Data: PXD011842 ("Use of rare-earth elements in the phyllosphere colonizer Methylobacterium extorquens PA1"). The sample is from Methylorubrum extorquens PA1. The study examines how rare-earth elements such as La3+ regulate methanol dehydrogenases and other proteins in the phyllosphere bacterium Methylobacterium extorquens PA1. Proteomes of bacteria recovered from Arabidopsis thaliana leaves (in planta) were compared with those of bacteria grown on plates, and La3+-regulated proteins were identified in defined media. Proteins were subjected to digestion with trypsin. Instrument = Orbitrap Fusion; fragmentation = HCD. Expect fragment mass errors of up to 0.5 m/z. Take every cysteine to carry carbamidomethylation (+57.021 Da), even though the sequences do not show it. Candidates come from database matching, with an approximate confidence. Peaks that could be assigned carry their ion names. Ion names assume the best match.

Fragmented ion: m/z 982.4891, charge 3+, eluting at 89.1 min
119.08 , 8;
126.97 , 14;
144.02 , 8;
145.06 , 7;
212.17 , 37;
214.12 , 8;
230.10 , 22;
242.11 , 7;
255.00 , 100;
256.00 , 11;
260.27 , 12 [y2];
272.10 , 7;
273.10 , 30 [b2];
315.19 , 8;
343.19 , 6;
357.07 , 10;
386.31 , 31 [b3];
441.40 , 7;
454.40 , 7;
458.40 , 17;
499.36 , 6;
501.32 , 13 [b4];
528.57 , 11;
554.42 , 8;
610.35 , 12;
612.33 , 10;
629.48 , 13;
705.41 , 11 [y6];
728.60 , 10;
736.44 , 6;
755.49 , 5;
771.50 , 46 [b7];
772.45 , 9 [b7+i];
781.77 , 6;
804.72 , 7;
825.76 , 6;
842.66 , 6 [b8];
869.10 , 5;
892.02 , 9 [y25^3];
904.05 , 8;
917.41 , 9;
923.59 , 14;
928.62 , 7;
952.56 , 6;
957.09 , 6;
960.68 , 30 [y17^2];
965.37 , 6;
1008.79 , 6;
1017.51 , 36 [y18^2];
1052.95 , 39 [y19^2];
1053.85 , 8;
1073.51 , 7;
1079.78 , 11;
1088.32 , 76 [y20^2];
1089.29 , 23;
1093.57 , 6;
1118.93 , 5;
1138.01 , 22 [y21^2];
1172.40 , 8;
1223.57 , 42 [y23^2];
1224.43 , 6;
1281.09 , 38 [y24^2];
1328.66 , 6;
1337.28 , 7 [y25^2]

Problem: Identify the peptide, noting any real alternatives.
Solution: [Carbamyl]-TQLDGNVAALNAETGETVWKVENSDIK (confidence 85%); or none of these (confidence 15%)

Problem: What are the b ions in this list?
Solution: b2, b3, b4, b7 and b8.

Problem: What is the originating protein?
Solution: Methanol dehydrogenase, alpha subunit (mxaF, A0A1P8QPB7), residues 154 to 180 (not unique: other genes encoding it, 1).

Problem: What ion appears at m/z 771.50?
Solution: For m/z 771.50, the assignment is b7: the first 7 residues (TQLDGNV), charge 1+.